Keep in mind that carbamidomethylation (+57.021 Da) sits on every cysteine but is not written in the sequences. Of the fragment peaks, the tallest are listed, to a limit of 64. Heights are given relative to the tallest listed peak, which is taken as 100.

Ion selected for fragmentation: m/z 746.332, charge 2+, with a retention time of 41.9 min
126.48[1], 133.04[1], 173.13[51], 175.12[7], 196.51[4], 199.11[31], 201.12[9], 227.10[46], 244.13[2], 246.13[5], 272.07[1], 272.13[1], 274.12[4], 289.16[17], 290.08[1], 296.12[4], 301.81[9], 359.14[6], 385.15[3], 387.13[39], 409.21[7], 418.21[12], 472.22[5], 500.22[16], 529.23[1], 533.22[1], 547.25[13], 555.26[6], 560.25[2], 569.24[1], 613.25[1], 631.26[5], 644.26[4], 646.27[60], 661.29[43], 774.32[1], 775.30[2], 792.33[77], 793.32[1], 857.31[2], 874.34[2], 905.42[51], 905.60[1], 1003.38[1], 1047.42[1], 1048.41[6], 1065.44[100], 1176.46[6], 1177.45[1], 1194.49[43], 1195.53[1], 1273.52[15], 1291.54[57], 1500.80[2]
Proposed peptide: SLPECLMNEENR
ID confidence: 0.99
Lower-ranked matches: -
Chemical formula: C59H98N18O23S2
Theoretical neutral mass: 1490.6494 Da
Matched intensity: 90%
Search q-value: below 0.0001
Protein match: Uncharacterized protein (SMACR_00508, A0A8S9A3A0)
Precursor neutral mass: 1490.649 Da
Peptide ends: one end was not made by the enzyme
Peak labels:
126.48[1] <none>, 133.04[1] <Imm-C(cam)>, 173.13[51] <a2>, 175.12[7] <y1>, 196.51[4] <none>, 199.11[31] <int. PE-CO>, 201.12[9] <b2>, 227.10[46] <int. PE>, 244.13[2] <none>, 246.13[5] <int. CL-CO>, 272.07[1] <int. EC-H2O>, 272.13[1] <y2-NH3>, 274.12[4] <int. CL>, 289.16[17] <y2>, 290.08[1] <int. EC>, 296.12[4] <none>, 301.81[9] <none>, 359.14[6] <none>, 385.15[3] <none>, 387.13[39] <int. PEC>, 409.21[7] <b4-H2O>, 418.21[12] <y3>, 472.22[5] <none>, 500.22[16] <int. LPEC>, 529.23[1] <none>, 533.22[1] <none>, 547.25[13] <y4>, 555.26[6] <none>, 560.25[2] <none>, 569.24[1] <b5-H2O>, 613.25[1] <none>, 631.26[5] <int. PECLM>, 644.26[4] <y5-NH3>, 646.27[60] <y10^2>, 661.29[43] <y5>, 774.32[1] <y6-H2O>, 775.30[2] <y6-NH3>, 792.33[77] <y6>, 793.32[1] <none>, 857.31[2] <none>, 874.34[2] <none>, 905.42[51] <y7>, 905.60[1] <none>, 1003.38[1] <none>, 1047.42[1] <none>, 1048.41[6] <y8-NH3>, 1065.44[100] <y8>, 1176.46[6] <none>, 1177.45[1] <none>, 1194.49[43] <y9>, 1195.53[1] <none>, 1273.52[15] <none>, 1291.54[57] <y10>, 1500.80[2] <none>

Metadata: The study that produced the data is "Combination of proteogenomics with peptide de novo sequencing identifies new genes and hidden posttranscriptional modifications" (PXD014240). Biological source: Sordaria macrospora. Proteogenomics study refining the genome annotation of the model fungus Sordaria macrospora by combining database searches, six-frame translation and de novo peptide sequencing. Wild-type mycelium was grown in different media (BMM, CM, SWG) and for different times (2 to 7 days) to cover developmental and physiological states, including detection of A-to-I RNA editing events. Recorded for this sample: strain: R19027 (wild type); genotype: wild type; genome: PRJNA391581; material: mycelium; time: 7 days; medium: BMM liquid medium; method: trypsin digestion, pH 8. Protease: trypsin.